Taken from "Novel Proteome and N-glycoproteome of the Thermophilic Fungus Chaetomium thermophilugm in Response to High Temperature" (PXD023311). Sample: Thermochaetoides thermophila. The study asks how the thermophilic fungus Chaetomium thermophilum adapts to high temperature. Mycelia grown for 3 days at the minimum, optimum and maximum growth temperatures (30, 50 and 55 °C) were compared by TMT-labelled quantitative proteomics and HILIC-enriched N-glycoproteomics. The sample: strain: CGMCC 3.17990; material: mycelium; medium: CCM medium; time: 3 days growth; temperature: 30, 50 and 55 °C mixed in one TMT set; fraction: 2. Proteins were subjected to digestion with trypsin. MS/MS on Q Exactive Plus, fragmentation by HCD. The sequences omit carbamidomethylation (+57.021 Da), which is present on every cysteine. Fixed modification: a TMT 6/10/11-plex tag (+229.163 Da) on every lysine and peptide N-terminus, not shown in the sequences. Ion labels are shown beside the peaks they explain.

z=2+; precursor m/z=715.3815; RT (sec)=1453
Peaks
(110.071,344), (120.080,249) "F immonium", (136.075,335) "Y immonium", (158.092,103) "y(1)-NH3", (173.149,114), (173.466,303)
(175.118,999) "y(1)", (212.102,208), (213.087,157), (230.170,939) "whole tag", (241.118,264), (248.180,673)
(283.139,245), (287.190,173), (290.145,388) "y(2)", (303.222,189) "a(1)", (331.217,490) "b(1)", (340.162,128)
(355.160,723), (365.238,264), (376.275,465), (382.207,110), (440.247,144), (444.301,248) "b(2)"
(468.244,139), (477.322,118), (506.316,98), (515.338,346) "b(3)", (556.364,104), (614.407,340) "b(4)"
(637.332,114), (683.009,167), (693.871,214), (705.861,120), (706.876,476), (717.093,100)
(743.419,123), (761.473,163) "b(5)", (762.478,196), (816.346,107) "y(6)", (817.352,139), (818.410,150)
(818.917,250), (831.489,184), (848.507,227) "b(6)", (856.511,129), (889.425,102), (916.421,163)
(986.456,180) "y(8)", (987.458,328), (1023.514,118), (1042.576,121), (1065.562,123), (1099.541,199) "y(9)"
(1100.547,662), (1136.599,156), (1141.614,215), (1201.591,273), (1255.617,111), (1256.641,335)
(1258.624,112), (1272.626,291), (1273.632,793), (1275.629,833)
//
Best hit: TIAVFSYEDR
How sure: high
Next best: none in contention
Mods: only the fixed ones; Formula: C62[13C]4H101N14[15N]O20; Theoretical neutral mass: 1428.7452 Da; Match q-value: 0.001; Protein's organism: Chaetomium thermophilum